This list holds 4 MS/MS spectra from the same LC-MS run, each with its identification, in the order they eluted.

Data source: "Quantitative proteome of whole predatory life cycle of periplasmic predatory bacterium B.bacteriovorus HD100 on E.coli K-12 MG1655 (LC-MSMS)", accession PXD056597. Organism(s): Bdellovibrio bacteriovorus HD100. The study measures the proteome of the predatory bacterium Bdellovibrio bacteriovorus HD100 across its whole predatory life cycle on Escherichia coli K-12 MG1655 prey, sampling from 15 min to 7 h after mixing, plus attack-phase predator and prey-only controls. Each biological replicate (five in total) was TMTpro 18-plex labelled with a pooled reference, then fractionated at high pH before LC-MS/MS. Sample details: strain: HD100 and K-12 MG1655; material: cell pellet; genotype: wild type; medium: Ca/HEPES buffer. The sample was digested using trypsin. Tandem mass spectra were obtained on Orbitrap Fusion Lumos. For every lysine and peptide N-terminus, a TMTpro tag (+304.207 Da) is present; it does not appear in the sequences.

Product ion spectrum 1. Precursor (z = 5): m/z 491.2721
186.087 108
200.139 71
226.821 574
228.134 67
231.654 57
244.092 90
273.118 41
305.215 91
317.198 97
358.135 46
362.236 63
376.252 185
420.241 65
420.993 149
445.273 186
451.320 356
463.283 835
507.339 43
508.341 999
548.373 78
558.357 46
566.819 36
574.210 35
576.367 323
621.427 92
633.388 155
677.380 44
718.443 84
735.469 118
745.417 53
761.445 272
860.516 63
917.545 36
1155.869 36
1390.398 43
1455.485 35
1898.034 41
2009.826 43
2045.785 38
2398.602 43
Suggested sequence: ASIGQVGNTDNENINLGK
Probability correct: 99%
Lower-ranked matches: none in contention
Precursor neutral mass: 2451.324 Da
Fragment ions: 508.341 y2; 463.283 b2; 451.320 y1; 576.367 b3; 761.445 b5; 445.273 b2-H2O; 376.252 b1; 633.388 b4; 735.469 y4; 186.087 internal GQ; 621.427 y3; 305.215 cleaved tag; 244.092 internal NE; 718.443 y4-NH3; 548.373 a3; 200.139 internal QV-CO; 228.134 internal QV; 860.516 b6; 558.357 b3-H2O; 358.135 internal NEN; 273.118 internal GNT; 917.545 b7

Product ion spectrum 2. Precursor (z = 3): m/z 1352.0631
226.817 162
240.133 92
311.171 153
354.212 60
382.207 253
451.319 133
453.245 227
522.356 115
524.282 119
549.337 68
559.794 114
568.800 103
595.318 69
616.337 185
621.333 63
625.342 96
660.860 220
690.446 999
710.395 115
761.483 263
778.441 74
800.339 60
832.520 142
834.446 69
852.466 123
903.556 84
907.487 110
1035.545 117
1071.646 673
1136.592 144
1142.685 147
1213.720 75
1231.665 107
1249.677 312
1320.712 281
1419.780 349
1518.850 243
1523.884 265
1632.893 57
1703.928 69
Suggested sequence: MITGAEQTIAVVNAQEEEVAAAPAAAAAPAAAAPAAK
Probability correct: 99%
Lower-ranked matches: none in contention
Precursor neutral mass: 4053.167 Da
Fragment ions: 690.446 y4; 1071.646 y9; 1419.780 b11; 1249.677 b9; 1320.712 b10; 1523.884 y15; 761.483 y5; 382.207 internal PAAAA; 1518.850 b12; 453.245 internal PAAAAA; 311.171 internal AAAP; 1142.685 y10; 1136.592 b8; 832.520 y6; 451.319 y1; 1035.545 b7; 522.356 y2; 907.487 b6; 1231.665 b9-H2O; 240.133 internal AAP; 903.556 y7; 1213.720 y11; 778.441 b5; 1703.928 b14; 549.337 b2; 1632.893 b13

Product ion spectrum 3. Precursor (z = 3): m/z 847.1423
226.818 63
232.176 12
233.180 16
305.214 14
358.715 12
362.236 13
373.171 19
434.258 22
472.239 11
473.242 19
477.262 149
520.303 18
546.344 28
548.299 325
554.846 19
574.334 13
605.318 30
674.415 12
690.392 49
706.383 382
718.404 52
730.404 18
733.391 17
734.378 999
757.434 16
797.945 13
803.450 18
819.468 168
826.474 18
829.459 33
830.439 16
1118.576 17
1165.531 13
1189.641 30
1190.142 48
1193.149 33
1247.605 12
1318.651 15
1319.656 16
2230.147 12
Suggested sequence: EEIKIAETEMPGLMALR
Probability correct: 90%
Lower-ranked matches: none in contention
Precursor neutral mass: 2538.405 Da
Fragment ions: 434.258 b1; 554.846 b4 2+; 826.474 b9 2+; 1118.576 y10; 757.434 y7; 1319.656 y12 isotope; 1318.651 y12; 305.214 cleaved tag; 1247.605 y11

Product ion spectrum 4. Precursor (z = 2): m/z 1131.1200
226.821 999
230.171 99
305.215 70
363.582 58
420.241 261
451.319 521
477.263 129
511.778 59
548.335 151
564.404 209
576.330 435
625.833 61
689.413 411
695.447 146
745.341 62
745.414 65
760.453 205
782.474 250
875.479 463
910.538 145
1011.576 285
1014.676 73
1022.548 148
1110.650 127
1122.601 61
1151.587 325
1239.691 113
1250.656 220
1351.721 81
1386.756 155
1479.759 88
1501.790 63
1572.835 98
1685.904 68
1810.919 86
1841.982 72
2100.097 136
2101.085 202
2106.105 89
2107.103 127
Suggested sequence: DGVIADFEVTQSMLK
Probability correct: 99%
Lower-ranked matches: none in contention
Precursor neutral mass: 2260.225 Da
Fragment ions: 451.319 y1; 875.479 b6; 576.330 b3; 689.413 b4; 1151.587 b8; 1011.576 y6; 420.241 b1; 782.474 y4; 1250.656 b9; 564.404 y2; 760.453 b5; 1386.756 y9; 548.335 a3; 1022.548 b7; 695.447 y3; 910.538 y5; 477.263 b2; 1110.650 y7; 1239.691 y8; 1572.835 y11; 1479.759 b11; 1810.919 b14; 1841.982 y14; 305.215 cleaved tag; 1685.904 y12; 1501.790 y10; 1122.601 p-NH3 2+